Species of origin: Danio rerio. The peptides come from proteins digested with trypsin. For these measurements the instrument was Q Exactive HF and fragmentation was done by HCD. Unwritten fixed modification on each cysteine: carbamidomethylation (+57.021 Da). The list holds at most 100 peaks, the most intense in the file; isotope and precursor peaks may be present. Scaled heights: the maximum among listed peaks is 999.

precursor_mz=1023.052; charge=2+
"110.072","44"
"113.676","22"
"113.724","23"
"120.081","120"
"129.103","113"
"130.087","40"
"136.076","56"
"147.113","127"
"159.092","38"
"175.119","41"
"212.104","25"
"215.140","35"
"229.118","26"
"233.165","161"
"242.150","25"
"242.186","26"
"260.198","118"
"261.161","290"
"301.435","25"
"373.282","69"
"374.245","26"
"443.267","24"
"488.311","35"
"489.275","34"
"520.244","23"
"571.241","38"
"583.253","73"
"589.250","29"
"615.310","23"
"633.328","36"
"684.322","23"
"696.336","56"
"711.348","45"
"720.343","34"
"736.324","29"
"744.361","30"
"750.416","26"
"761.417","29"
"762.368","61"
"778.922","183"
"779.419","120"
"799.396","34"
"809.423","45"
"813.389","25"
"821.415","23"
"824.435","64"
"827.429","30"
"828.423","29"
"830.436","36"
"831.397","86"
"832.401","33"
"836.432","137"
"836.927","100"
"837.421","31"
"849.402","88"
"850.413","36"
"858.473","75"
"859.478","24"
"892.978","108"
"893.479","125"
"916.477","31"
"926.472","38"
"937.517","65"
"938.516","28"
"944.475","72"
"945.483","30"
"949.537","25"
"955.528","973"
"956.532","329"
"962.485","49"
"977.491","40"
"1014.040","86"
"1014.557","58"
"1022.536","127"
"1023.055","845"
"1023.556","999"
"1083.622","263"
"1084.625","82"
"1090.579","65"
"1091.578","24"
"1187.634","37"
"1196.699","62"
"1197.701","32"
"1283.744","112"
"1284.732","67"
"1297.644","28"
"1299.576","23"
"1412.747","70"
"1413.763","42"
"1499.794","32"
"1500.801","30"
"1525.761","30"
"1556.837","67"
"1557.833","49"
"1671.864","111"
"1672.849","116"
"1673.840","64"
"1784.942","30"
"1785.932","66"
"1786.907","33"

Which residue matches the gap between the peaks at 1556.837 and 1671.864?
The gap amounts to 115.027; the matching residue is aspartate (D) at residue mass 115.027.

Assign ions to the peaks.
m/z 147.113: y1
m/z 260.198: y2
m/z 373.282: y3
m/z 488.311: y4
m/z 761.417: y6
m/z 858.473: y7
m/z 955.528: y8
m/z 1083.622: y9
m/z 1196.699: y10
m/z 1283.744: y11
m/z 750.416: y13 2+
m/z 1556.837: y14
m/z 778.922: y14 2+
m/z 1671.864: y15
m/z 836.432: y15 2+
m/z 1784.942: y16
m/z 892.978: y16 2+
m/z 261.161: b2
m/z 374.245: b3
m/z 489.275: b4
m/z 633.328: b6
m/z 762.368: b7
m/z 849.402: b8
m/z 962.485: b9
m/z 1090.579: b10
m/z 1187.634: b11
m/z 129.103: y1-H2O
m/z 130.087: y1-NH3
m/z 242.186: y2-H2O
m/z 937.517: y8-H2O
m/z 827.429: y15-H2O 2+
m/z 615.310: b6-H2O
m/z 744.361: b7-H2O
m/z 831.397: b8-H2O
m/z 944.475: b9-H2O
m/z 233.165: a2
m/z 1014.040: prec-H2O 2+
m/z 1023.055: prec 2+
m/z 229.118: int. ID
m/z 583.253: int. PPSWD
m/z 696.336: int. PPSWDI
m/z 120.081: imm F
m/z 159.092: imm W
m/z 779.419: y14 2+ isotope
m/z 832.401: b8-H2O isotope
m/z 836.927: y15 2+ isotope
m/z 850.413: b8 isotope
m/z 859.478: y7 isotope
m/z 893.479: y16 2+ isotope
m/z 938.516: y8-H2O isotope
m/z 945.483: b9-H2O isotope
m/z 956.532: y8 isotope
m/z 1023.556: prec 2+ isotope
m/z 1084.625: y9 isotope
m/z 1091.578: b10 isotope
m/z 1197.701: y10 isotope
m/z 1557.833: y14 isotope

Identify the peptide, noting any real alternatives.
FLIDGSESIKPPSWDILK
Est. probability: 99%